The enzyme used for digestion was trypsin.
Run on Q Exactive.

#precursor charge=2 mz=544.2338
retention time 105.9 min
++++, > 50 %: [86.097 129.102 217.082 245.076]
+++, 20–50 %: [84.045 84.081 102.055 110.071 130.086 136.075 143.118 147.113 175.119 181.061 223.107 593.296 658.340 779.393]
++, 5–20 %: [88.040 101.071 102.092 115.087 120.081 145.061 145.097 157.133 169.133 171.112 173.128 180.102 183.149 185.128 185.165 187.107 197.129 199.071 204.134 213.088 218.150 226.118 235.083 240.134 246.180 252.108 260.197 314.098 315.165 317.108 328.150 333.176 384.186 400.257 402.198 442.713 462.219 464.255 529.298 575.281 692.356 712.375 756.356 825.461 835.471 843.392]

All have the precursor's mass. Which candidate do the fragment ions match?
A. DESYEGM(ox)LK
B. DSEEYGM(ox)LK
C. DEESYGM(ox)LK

Pick A, DESYEGM(ox)LK. b and y ions matched: 7 for A, 4 for B and 5 for C.

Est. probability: 0.99
Peak identities:
84.045 → immonium E-H2O
84.081 → immonium K-NH3
86.097 → immonium L/I
88.040 → a1+
102.055 → immonium E
129.102 → y1-H2O+
130.086 → y1-NH3+
136.075 → immonium Y
147.113 → y1+
217.082 → a2+
245.076 → b2+
260.197 → y2+
314.098 → b3-H2O+
400.257 → y4-CH4SO+
464.255 → y4+
529.298 → y5-CH4SO+
575.281 → y5-H2O+
593.296 → y5+
692.356 → y6-CH4SO+
756.356 → y6+
779.393 → y7-CH4SO+
843.392 → y7+